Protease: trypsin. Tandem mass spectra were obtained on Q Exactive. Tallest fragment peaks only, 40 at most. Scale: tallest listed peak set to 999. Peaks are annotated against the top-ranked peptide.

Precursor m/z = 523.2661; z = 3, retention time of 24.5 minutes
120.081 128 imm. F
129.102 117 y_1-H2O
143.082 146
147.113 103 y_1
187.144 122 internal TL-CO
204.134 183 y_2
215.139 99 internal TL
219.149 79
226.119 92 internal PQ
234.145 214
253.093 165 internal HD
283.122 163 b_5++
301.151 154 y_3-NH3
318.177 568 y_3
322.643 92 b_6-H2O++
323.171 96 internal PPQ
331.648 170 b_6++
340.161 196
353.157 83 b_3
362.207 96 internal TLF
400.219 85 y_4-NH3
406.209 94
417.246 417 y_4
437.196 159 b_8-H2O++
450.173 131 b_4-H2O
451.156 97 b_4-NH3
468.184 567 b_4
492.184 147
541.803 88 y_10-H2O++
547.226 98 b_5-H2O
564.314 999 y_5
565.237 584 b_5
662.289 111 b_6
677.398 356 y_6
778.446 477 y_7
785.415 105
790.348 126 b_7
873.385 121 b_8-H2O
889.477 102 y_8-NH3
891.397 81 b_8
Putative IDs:
  TNHDPPQTLFVNGK: confident
Molecular formula: C69H106N20O22
Calculated mass: 1566.7791 Da
Precursor error: -1.6 ppm
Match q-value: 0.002
Residues whose order the peaks leave open: T1-H3